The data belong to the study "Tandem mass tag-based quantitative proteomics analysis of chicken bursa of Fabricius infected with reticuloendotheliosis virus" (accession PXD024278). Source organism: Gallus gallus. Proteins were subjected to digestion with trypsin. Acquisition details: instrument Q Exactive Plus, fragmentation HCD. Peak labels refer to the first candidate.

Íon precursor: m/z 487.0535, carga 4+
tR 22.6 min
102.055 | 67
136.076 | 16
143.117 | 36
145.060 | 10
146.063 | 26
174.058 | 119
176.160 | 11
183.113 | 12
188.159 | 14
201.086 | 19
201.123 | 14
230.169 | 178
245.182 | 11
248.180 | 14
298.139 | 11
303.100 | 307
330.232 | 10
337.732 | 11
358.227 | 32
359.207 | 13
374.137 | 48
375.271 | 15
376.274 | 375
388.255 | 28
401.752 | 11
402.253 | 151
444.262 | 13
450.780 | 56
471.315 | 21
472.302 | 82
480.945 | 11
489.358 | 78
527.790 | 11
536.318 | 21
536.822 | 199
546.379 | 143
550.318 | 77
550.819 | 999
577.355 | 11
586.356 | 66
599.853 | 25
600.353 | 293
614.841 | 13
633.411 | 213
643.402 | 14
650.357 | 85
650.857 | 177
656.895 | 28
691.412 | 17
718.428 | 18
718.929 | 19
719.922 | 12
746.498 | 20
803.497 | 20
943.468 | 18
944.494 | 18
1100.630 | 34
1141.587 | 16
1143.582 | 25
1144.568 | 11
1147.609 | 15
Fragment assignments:
mz,ion
102.055,imm(E)
145.060,internal SG
183.113,internal LS-H2O
201.086,internal AE
201.123,internal LS
230.169,cleaved tag
245.182,y2++
298.139,internal EPA
337.732,b2++
376.274,y1
402.253,b3++
450.780,b4++
489.358,y2
546.379,y3
550.819,b6++
600.353,b7++
633.411,y4
656.895,b8++
691.412,b9-H2O++
719.922,b10-H2O++
746.498,y5
803.497,b3
1100.630,b6
Best candidate: [TMT6plex]-K[TMT6plex]SEPAEVLSGIK[TMT6plex] (0.99)
PTMs: a TMT 6/10/11-plex tag on the N-terminus, a TMT 6/10/11-plex tag on K1 and a TMT 6/10/11-plex tag on K12 | Precursor error: -0.8 ppm | Cleavages seen: 9 of 11 | Protein: Marker of proliferation Ki-67 (MKI67, A0A8V0XI12) | Order not fixed by the main ion series: K1-S2, A5-E6